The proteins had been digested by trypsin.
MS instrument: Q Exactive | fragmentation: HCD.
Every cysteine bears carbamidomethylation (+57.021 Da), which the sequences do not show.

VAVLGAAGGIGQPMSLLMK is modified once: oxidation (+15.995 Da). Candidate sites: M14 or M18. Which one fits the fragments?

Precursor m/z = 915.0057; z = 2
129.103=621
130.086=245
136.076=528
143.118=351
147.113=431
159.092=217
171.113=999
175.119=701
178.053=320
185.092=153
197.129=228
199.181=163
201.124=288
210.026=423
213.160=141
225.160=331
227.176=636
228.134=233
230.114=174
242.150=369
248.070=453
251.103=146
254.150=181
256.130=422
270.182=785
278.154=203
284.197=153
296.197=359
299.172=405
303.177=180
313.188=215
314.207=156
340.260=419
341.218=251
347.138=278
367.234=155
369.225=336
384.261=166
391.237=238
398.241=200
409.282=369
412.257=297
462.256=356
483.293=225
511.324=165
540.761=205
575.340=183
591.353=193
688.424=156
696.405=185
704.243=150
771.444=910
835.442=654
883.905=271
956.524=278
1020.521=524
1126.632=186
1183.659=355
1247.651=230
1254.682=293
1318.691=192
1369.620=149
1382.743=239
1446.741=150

The site of modification is M14; the peptide is VAVLGAAGGIGQPM[+15.9949]SLLMK. Take y2 at 278.154, y3 at 391.237 and y5 at 591.353: this evidence fits M14 and not M18.

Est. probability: 98%
Assigned peaks: 171.113: b2; 771.444: y7-CH4SO; 270.182: b3; 835.442: y7; 129.103: y1-H2O; 1020.521: y9; 147.113: y1; 299.172: int IGQ; 242.150: int LGA; 296.197: int SLL-H2O; 1183.659: y12-CH4SO; 143.118: a2; 1254.682: y13-CH4SO; 956.524: y9-CH4SO; 341.218: int AVLG; 130.086: y1-NH3; 1382.743: y15-CH4SO; 391.237: y3; 228.134: int GGI; 1247.651: y12; 313.188: int LGAA; 278.154: y2; 591.353: y5; 1318.691: y13; 1126.632: y11-CH4SO; 696.405: b9; 511.324: b6; 314.207: int SLL; 284.197: int AVL; 1446.741: y15